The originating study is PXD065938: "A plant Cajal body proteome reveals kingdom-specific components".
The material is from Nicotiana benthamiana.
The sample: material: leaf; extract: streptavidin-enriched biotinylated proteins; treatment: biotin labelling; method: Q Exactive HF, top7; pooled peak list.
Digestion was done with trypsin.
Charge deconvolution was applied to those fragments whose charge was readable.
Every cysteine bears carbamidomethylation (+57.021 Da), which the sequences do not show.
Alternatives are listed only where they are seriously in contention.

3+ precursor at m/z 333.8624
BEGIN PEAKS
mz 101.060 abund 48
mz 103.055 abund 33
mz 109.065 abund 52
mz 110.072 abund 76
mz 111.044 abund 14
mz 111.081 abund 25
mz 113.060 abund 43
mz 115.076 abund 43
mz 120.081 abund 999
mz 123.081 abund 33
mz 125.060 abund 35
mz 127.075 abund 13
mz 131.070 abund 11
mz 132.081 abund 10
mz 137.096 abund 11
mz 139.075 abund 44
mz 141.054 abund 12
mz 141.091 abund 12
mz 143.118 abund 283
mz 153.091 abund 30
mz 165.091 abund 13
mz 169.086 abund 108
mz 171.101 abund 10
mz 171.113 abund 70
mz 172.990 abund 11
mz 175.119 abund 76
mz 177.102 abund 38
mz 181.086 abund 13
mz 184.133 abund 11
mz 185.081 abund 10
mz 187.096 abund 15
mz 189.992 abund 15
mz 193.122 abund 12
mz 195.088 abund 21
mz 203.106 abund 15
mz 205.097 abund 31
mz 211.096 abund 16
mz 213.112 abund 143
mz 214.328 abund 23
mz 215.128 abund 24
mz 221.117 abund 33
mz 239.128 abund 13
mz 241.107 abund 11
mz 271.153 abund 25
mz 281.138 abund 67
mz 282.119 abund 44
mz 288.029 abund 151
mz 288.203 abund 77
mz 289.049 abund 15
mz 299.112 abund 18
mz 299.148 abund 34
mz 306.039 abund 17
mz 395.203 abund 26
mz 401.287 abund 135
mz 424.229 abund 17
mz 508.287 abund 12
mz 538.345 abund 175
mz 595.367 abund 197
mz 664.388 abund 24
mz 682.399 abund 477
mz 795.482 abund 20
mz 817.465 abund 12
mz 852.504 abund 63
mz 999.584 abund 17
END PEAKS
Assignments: 175.119: y1, 288.203: y2, 401.287: y3, 538.345: y4, 595.367: y5, 682.399: y6, 795.482: y7, 852.504: y8, 205.097: b2, 664.388: y6-H2O, 177.102: a2, 143.118: int(GL-CO), 171.113: int(GL), 195.088: int(GH), 282.119: int(SGH), 395.203: int(LSGH), 110.072: immonium H, 120.081: immonium F
Plausible peptides:
- FGLSGHILR - confident, 99%
Molecular formula: C46H74N14O11; Calculated monoisotopic mass: 998.5661 Da; Share of listed intensity explained: 68%; Measured neutral mass: 998.565 Da